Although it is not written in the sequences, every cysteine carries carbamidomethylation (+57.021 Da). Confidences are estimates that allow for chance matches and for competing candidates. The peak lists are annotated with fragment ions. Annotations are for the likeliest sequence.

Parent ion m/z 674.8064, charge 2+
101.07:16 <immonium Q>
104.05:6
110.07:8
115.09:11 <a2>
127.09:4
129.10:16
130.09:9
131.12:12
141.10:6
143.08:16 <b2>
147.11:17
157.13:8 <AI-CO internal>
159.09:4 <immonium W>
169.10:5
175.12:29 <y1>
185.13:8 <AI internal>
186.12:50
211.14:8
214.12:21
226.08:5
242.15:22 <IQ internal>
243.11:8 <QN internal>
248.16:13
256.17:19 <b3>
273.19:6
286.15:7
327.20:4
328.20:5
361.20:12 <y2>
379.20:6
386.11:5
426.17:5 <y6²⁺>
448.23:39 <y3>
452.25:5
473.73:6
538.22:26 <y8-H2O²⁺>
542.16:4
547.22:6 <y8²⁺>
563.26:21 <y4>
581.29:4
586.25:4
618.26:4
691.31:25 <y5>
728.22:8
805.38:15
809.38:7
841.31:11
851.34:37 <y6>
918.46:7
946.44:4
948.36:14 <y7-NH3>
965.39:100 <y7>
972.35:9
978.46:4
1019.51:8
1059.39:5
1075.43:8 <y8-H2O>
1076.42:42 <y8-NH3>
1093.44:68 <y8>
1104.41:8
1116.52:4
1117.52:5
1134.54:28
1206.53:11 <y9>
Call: AAIQNCQDSWR - 99%
Modifications: only the fixed ones
Elemental formula: C55H85N19O19S
Intensity explained: 60%
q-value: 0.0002
Protein: 6-phosphogluconate dehydrogenase, decarboxylating (LOC116298045, A0A6P8IBN0)
Location: 398-408
Looks chimeric with: DCEHADIMMTK [z=2] - 147.11 (y1); 248.16 (y2); 379.20 (y3); 542.16 (b4); 728.22 (b6); 809.38 (y7); 841.31 (b7); 946.44 (y8); 972.35 (b8)

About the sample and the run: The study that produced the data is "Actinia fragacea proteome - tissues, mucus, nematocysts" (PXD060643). Biological source: Actinia fragacea. Sample details: material: nematocysts; extract: SDT buffer protein extract, trypsin digest. Peptides were generated by digestion with trypsin. Acquisition instrument: Q Exactive HF.